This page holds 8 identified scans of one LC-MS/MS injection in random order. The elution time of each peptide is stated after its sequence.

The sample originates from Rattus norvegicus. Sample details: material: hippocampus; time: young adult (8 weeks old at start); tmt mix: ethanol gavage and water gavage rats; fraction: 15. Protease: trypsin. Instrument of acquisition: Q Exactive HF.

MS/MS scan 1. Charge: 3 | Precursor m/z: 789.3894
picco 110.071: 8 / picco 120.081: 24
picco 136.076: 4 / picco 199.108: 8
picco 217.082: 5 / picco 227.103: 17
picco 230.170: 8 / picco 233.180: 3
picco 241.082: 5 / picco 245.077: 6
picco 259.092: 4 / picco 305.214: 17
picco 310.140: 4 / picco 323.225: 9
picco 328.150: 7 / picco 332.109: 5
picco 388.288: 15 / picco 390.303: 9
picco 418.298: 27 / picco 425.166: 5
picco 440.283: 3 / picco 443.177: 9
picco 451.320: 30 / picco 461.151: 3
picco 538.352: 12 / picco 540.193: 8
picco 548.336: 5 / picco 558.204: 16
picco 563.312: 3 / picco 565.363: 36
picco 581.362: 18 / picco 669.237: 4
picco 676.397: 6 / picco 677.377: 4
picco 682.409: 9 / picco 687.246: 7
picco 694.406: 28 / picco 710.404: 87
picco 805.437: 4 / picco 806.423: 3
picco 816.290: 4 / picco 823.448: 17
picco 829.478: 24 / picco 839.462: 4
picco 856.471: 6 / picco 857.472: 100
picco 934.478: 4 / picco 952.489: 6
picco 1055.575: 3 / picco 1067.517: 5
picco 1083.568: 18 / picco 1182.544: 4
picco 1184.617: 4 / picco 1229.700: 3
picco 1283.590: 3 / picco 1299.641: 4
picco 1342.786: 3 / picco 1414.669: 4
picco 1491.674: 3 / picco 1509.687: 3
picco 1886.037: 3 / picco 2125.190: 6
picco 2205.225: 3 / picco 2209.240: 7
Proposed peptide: [TMTpro]-IYEFPETDDEEENK[TMTpro]
Confidence: almost certain
Peaks accounted for:
  120.08 F immonium
  136.08 Y immonium
  199.11 int(PE-CO)
  217.08 int(TD)
  227.10 int(PE)
  241.08 int(EE-H2O)
  245.08 int(DE)
  259.09 int(EE)
  305.21 whole tag
  310.14 int(PET-H2O)
  328.15 int(PET)
  332.11 int(TDD)
  390.30 a1+
  418.30 b1+
  443.18 int(PETD)
  451.32 y1+
  461.15 int(ETDD)
  548.34 y2-NH3+
  558.20 int(PETDD)
  565.36 y2+
  581.36 b2+
  676.40 y3-H2O+
  677.38 y3-NH3+
  682.41 a3+
  687.25 int(PETDDE)
  694.41 y3+
  710.40 b3+
  805.44 y4-H2O+
  806.42 y4-NH3+
  823.45 y4+
  829.48 a4+
  839.46 b4-H2O+
  857.47 b4+
  934.48 y5-H2O+
  952.49 y5+
  1055.58 a6+
  1067.52 y6+
  1083.57 b6+
  1182.54 y7+
  1184.62 b7+
  1283.59 y8+
  1299.64 b8+
  1414.67 b9+
  1491.67 y10-H2O+
  1509.69 y10+
RT: 69.4 min

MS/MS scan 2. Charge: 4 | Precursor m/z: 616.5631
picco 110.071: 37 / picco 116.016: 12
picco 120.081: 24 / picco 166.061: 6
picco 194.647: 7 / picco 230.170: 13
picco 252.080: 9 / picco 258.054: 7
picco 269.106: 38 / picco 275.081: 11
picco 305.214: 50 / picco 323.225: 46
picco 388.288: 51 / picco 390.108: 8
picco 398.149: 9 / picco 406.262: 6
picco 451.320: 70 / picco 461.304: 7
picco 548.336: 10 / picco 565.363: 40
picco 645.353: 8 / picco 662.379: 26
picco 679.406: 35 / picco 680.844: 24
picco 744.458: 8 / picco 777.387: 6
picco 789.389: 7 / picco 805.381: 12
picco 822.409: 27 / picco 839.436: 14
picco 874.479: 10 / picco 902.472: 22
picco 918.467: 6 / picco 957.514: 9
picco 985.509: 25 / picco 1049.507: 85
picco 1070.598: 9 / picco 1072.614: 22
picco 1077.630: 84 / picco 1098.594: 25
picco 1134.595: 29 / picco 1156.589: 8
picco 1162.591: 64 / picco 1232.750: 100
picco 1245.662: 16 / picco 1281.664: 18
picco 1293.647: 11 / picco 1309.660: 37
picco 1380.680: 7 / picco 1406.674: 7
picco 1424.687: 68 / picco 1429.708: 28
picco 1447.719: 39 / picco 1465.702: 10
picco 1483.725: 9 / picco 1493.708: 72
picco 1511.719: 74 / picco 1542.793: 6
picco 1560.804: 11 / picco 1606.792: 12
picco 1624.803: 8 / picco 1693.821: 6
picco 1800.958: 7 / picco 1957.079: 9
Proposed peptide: [TMTpro]-MHESLM[Oxidation]LFDSIC[Carbamidomethyl]NNK[TMTpro]
Confidence: highly likely
Other candidates: [TMTpro]-M[Oxidation]HESLMLFDSIC[Carbamidomethyl]NNK[TMTpro] (less likely)
The site of the modification is ambiguous.
Peaks accounted for (first sequence):
  110.07 H immonium
  120.08 F immonium
  275.08 int(C[Carbamidomethyl]N)
  305.21 whole tag
  451.32 y1+
  548.34 y2-NH3+
  565.36 y2+
  662.38 y3-NH3+
  679.41 y3+
  789.39 b4+
  822.41 y4-NH3+
  839.44 y4+
  874.48 a5+
  902.47 b5+
  985.51 b6-CH4SO+
  1049.51 b6+
  1098.59 b7-CH4SO+
  1134.60 a7+
  1162.59 b7+
  1245.66 b8-CH4SO+
  1281.66 a8+
  1309.66 b8+
  1406.67 b9-H2O+
  1424.69 b9+
  1447.72 b10-CH4SO+
  1483.73 a10+
  1493.71 b10-H2O+
  1511.72 b10+
  1560.80 b11-CH4SO+
  1606.79 b11-H2O+
  1624.80 b11+
RT: 57.2 min

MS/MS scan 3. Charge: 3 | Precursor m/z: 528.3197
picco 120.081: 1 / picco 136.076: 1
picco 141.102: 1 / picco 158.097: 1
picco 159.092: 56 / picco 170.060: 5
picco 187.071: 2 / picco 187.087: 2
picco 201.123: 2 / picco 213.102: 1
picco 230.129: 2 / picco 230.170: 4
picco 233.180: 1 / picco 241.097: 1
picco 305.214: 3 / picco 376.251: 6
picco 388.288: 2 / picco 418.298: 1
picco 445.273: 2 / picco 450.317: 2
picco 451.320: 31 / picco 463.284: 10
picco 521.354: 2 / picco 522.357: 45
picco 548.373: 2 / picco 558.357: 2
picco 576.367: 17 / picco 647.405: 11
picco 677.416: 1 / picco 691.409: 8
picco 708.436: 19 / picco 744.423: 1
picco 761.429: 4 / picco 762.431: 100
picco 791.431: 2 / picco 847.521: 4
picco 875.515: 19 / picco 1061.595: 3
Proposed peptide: [TMTpro]-ASLADIWAK[TMTpro]
Confidence: almost certain
Peaks accounted for:
  159.09 W immonium
  187.07 int(AD)
  201.12 int(SL)
  305.21 whole tag
  376.25 b1+
  445.27 b2-H2O+
  451.32 y1+
  463.28 b2+
  522.36 y2+
  548.37 a3+
  558.36 b3-H2O+
  576.37 b3+
  647.41 b4+
  691.41 y3-NH3+
  708.44 y3+
  744.42 b5-H2O+
  762.43 b5+
  847.52 a6+
  875.52 b6+
  1061.60 b7+
RT: 80.3 min

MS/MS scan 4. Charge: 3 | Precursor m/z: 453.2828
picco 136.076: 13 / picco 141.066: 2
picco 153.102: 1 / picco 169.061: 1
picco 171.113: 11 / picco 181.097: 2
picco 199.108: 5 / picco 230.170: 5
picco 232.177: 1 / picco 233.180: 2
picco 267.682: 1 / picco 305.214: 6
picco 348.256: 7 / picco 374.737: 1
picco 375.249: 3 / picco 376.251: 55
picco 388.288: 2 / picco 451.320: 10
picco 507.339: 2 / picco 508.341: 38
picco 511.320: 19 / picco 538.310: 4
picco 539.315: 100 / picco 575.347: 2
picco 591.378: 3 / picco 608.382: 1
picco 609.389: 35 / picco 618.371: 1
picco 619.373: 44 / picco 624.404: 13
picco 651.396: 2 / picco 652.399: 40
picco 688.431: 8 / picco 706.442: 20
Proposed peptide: [TMTpro]-AYLPTGK[TMTpro]
Confidence: almost certain
Peaks accounted for:
  136.08 Y immonium
  171.11 int(PT-CO)
  181.10 int(PT-H2O)
  199.11 int(PT)
  305.21 whole tag
  348.26 a1+
  376.25 b1+
  451.32 y1+
  508.34 y2+
  511.32 a2+
  539.32 b2+
  591.38 y3-H2O+
  609.39 y3+
  624.40 a3+
  652.40 b3+
  688.43 y4-H2O+
  706.44 y4+
RT: 53.4 min

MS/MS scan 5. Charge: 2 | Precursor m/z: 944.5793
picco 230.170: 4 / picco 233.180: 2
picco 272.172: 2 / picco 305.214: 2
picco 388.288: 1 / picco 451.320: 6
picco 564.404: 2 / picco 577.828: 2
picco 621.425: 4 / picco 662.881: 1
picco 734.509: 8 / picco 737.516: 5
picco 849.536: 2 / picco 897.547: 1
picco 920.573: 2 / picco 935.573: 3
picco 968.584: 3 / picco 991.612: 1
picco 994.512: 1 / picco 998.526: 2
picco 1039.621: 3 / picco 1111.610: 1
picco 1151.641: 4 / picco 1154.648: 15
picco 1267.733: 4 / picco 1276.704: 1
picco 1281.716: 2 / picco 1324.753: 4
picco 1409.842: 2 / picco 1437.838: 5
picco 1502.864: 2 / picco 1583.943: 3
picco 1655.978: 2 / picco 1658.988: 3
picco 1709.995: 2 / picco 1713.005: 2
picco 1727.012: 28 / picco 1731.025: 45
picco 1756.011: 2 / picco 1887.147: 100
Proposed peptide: [TMTpro]-K[TMTpro]C[Carbamidomethyl]AADLGLK[TMTpro]
Confidence: almost certain
Peaks accounted for:
  305.21 whole tag
  451.32 y1+
  564.40 y2+
  577.83 b5++
  621.43 y3+
  662.88 b7++
  734.51 y4+
  737.52 b1+
  849.54 y5+
  897.55 b2+
  920.57 y6+
  935.57 precursor-H2O++
  968.58 b3+
  991.61 y7+
  1039.62 b4+
  1151.64 y8+
  1154.65 b5+
  1267.73 b6+
  1324.75 b7+
  1409.84 a8+
  1437.84 b8+
RT: 50.3 min

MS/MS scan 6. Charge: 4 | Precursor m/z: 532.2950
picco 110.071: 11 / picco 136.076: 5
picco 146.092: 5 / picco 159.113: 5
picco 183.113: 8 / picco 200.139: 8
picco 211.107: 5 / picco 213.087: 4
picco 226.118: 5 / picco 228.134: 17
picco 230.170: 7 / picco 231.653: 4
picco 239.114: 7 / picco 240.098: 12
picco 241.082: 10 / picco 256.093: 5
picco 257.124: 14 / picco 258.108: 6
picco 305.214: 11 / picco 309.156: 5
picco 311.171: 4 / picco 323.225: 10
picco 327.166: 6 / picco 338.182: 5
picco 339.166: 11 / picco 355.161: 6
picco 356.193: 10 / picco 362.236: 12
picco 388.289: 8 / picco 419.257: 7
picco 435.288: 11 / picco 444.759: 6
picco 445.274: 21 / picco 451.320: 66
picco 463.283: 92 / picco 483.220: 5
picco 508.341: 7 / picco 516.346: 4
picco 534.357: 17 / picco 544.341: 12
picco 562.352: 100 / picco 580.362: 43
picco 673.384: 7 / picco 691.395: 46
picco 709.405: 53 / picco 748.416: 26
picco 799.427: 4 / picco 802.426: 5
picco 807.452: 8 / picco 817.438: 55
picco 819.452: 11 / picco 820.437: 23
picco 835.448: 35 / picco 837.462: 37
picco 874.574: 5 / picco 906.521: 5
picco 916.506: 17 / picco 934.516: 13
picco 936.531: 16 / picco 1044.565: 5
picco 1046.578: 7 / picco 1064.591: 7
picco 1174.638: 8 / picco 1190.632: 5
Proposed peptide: [TMTpro]-GTVEGSVQQVQEEK[TMTpro]
Confidence: almost certain
Peaks accounted for:
  200.14 int(VQ-CO)
  228.13 int(VQ)
  240.10 int(QE-H2O)
  257.12 int(QQ)
  258.11 int(QE)
  305.21 whole tag
  356.19 int(VQQ)
  362.24 b1+
  435.29 a2+
  445.27 b2-H2O+
  451.32 y1+
  463.28 b2+
  534.36 a3+
  544.34 b3-H2O+
  562.35 b3+
  580.36 y2+
  673.38 b4-H2O+
  691.40 b4+
  709.41 y3+
  748.42 b5+
  807.45 a6+
  817.44 b6-H2O+
  819.45 y4-H2O+
  820.44 y4-NH3+
  835.45 b6+
  837.46 y4+
  906.52 a7+
  916.51 b7-H2O+
  934.52 b7+
  936.53 y5+
  1044.57 b8-H2O+
  1046.58 y6-H2O+
  1064.59 y6+
  1174.64 y7-H2O+
  1190.63 b9+
RT: 48.0 min

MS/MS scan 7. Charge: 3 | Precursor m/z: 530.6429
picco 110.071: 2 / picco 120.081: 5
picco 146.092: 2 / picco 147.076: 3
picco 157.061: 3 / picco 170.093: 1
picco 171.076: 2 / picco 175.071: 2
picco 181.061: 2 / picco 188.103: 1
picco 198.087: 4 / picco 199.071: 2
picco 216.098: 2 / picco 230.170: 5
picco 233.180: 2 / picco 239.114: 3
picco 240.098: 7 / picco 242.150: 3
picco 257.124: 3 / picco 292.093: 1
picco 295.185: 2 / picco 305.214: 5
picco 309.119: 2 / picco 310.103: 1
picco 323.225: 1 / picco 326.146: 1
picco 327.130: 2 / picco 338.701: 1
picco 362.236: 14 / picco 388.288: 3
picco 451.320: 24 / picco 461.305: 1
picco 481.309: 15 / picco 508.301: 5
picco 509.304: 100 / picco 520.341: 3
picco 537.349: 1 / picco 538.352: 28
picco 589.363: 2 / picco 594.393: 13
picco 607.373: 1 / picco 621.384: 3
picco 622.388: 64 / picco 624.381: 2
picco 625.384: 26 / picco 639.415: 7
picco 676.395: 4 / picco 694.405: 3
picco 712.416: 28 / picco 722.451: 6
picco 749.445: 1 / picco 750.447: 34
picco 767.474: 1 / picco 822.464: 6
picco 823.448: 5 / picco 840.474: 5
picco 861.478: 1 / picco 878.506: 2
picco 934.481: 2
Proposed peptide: [TMTpro]-GFLQQSSSK[TMTpro]
Confidence: almost certain
Peaks accounted for:
  120.08 F immonium
  147.08 int(SS-CO)
  157.06 int(SS-H2O)
  175.07 int(SS)
  188.10 int(QS-CO)
  198.09 int(QS-H2O)
  216.10 int(QS)
  242.15 int(LQ)
  257.12 int(QQ)
  305.21 whole tag
  362.24 b1+
  451.32 y1+
  481.31 a2+
  509.30 b2+
  520.34 y2-H2O+
  538.35 y2+
  594.39 a3+
  607.37 y3-H2O+
  622.39 b3+
  625.38 y3+
  694.41 y4-H2O+
  712.42 y4+
  722.45 a4+
  750.45 b4+
  822.46 y5-H2O+
  823.45 y5-NH3+
  840.47 y5+
  861.48 b5-NH3+
  878.51 b5+
RT: 49.6 min

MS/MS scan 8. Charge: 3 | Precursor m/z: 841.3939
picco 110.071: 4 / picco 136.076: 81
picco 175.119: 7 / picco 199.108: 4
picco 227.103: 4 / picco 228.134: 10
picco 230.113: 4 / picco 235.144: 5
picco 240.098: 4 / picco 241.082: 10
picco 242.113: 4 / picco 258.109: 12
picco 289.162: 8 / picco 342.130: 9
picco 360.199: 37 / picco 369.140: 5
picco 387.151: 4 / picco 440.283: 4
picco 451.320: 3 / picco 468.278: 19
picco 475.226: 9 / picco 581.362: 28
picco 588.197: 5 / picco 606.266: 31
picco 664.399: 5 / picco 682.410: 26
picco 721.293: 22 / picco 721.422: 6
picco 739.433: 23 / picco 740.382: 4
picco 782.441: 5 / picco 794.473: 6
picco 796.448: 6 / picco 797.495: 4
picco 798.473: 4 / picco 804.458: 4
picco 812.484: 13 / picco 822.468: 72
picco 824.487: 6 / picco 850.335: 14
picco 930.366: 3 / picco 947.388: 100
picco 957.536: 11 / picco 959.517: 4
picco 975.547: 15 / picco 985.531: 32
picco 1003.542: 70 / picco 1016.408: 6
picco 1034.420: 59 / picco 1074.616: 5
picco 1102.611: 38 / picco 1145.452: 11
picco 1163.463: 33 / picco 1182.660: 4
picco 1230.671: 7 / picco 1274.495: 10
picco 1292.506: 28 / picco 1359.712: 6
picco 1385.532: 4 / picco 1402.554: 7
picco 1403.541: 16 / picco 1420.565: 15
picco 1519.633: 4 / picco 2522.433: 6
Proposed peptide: [TMTpro]-YLTGTYVQEESPEDMDAGGR
Confidence: almost certain
Peaks accounted for:
  136.08 Y immonium
  175.12 y1+
  199.11 int(PE-CO)
  227.10 int(PE)
  228.13 int(VQ)
  230.11 int(QE-CO)
  240.10 int(QE-H2O)
  258.11 int(QE)
  289.16 y3+
  342.13 int(PED)
  360.20 y4+
  369.14 int(QEE-H2O)
  387.15 int(QEE)
  440.28 a1+
  468.28 b1+
  475.23 y5+
  581.36 b2+
  588.20 int(PEDMD)
  606.27 y6+
  664.40 b3-H2O+
  682.41 b3+
  721.29 y7+
  721.42 b4-H2O+
  739.43 b4+
  822.47 b5-H2O+
  850.34 y8+
  930.37 y9-NH3+
  947.39 y9+
  975.55 a6+
  985.53 b6-H2O+
  1003.54 b6+
  1016.41 y10-H2O+
  1034.42 y10+
  1074.62 a7+
  1102.61 b7+
  1145.45 y11-H2O+
  1163.46 y11+
  1230.67 b8+
  1274.50 y12-H2O+
  1292.51 y12+
  1359.71 b9+
  1402.55 y13-H2O+
  1403.54 y13-NH3+
  1420.57 y13+
  1519.63 y14+
RT: 65.8 min